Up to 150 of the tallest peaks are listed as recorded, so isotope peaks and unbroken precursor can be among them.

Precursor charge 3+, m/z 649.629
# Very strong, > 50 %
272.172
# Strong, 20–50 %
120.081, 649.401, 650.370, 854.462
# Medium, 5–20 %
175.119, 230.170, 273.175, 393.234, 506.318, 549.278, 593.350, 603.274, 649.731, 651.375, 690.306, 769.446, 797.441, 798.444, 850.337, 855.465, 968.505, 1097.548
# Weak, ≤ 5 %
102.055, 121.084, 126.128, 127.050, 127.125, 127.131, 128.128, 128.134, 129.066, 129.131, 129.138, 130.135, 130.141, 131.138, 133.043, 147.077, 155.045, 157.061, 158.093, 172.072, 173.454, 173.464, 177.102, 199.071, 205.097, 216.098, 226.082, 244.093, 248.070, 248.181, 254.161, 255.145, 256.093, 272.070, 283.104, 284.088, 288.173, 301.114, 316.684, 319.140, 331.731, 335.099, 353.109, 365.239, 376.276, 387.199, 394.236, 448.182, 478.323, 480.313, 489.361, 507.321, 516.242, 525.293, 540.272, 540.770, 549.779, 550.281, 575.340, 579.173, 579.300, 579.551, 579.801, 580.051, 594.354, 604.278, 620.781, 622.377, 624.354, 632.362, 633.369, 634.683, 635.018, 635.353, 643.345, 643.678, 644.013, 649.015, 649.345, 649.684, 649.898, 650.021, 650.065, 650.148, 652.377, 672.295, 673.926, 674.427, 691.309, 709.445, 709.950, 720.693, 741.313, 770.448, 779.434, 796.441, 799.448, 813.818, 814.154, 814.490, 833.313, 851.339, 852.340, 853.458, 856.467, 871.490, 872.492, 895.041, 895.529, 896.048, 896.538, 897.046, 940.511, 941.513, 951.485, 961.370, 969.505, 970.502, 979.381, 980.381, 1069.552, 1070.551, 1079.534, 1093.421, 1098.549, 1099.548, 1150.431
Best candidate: (+229.16)-YISGFGNEC(+57.02)SSEDPR
Assignment confidence: very strong, 99%
Close rivals: n/a
PTMs: a TMT 6/10/11-plex tag on the N-terminus and carbamidomethylation on C9 | Theoretical neutral mass: 1945.8679 Da | Intensity explained: 69% | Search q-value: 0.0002 | Protein: Homogentisate 1,2-dioxygenase (HGD, Q93099) | Position in protein: 6-20 | Taxon: Homo sapiens | Observed mass: 1945.865 Da | Order taken from the database: G4-F5
Fragment matches: 102.055 [immonium E], 120.081 [immonium F], 121.084 [immonium F iso1], 126.128 [reporter ion], 127.125 [reporter ion], 127.131 [reporter ion], 128.128 [reporter ion], 128.134 [reporter ion], 129.131 [reporter ion], 129.138 [reporter ion], 130.135 [reporter ion], 130.141 [reporter ion], 131.138 [reporter ion], 133.043 [immonium C(cam)], 158.093 [y1-NH3], 172.072 [int GN], 175.119 [y1], 177.102 [int GF-CO], 205.097 [int GF], 216.098 [int NE-CO], 226.082 [int NE-H2O], 230.170 [whole tag], 244.093 [int NE], 248.070 [int C(+57.02)S], 254.161 [y2-H2O], 255.145 [y2-NH3], 272.172 [y2], 273.175 [y2 iso1], 283.104 [int GNE-H2O], 301.114 [int GNE], 319.140 [int FGN], 365.239 [a1], 387.199 [y3], 393.234 [b1], 394.236 [b1 iso1], 448.182 [int FGNE], 478.323 [a2], 506.318 [b2], 507.321 [b2 iso1], 516.242 [y4], 575.340 [b3-H2O], 593.350 [b3], 594.354 [b3 iso1], 603.274 [y5], 604.278 [y5 iso1], 632.362 [b4-H2O], 633.369 [b4-H2O iso1], 672.295 [y6-H2O], 690.306 [y6], 691.309 [y6 iso1], 769.446 [a5], 770.448 [a5 iso1], 779.434 [b5-H2O], 797.441 [b5], 798.444 [b5 iso1], 799.448 [b5 iso2], 833.313 [y7-NH3], 850.337 [y7], 851.339 [y7 iso1], 852.340 [y7 iso2], 854.462 [b6], 855.465 [b6 iso1], 856.467 [b6 iso2], 940.511 [a7], 941.513 [a7 iso1], 951.485 [b7-NH3], 961.370 [y8-H2O], 968.505 [b7], 969.505 [b7 iso1], 970.502 [b7 iso2], 979.381 [y8], 980.381 [y8 iso1], 1069.552 [a8], 1070.551 [a8 iso1], 1079.534 [b8-H2O], 1093.421 [y9], 1097.548 [b8], 1098.549 [b8 iso1], 1099.548 [b8 iso2]

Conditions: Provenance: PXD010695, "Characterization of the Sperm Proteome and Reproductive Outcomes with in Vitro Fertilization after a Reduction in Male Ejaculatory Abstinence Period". Sample organism: Homo sapiens. Recorded for this sample: material: sperm from semen; clinical group: normal. The proteins were cleaved with trypsin. Measured on Orbitrap Fusion (HCD).